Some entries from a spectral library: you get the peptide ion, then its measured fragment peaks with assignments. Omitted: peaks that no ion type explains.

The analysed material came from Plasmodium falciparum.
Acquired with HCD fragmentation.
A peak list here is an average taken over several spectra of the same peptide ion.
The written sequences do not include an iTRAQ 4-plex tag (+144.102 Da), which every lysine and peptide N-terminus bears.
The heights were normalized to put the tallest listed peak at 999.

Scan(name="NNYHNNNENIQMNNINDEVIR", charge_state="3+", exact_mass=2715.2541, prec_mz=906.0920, peaks=[(102.055, 179, "immonium E"), (110.072, 999, "immonium H"), (136.076, 823, "immonium Y"), (145.109, 548, "tag ion"), (175.120, 657, "y1"), (200.141, 342, "internal NI-28"), (202.083, 223, "internal ND-28"), (216.099, 212, "internal NE-28"), (226.083, 218, "internal NE-18"), (228.135, 288, "internal NI"), (229.094, 813, "internal NN"), (230.078, 471, "internal ND"), (244.094, 268, "internal NE"), (259.153, 449, "b1"), (288.205, 180, "y2"), (373.197, 256, "b2"), (508.228, 326, "b7^2"), (508.267, 262, "a3"), (516.318, 508, "y4"), (536.260, 554, "b3"), (564.239, 271, "b8-17^2"), (572.752, 452, "b8^2"), (621.260, 533, "b9-17^2"), (629.773, 662, "b9^2"), (858.469, 580, "y7"), (1217.594, 319, "y10")])
Reliability: very strong

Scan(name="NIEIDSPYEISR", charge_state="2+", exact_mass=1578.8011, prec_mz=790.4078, peaks=[(136.076, 78, "immonium Y"), (145.107, 198, "tag ion"), (158.092, 40, "y1-17"), (175.119, 64, "y1"), (231.156, 43, "a1"), (233.128, 79, "internal PY-28"), (259.151, 229, "b1"), (261.123, 47, "internal PY"), (344.241, 56, "a2"), (372.236, 128, "b2"), (375.235, 199, "y3"), (390.166, 54, "internal PYE"), (473.284, 112, "a3"), (484.254, 46, "b3-17"), (501.279, 874, "b3"), (614.363, 242, "b4"), (729.390, 308, "b5"), (764.394, 250, "y6"), (781.401, 90, "p-18^2"), (798.410, 37, "b6-18"), (816.421, 80, "b6"), (833.417, 53, "y7-18"), (834.410, 41, "y7-18 iso1"), (851.425, 999, "y7"), (966.453, 295, "y8"), (1079.533, 102, "y9")])
Reliability: very strong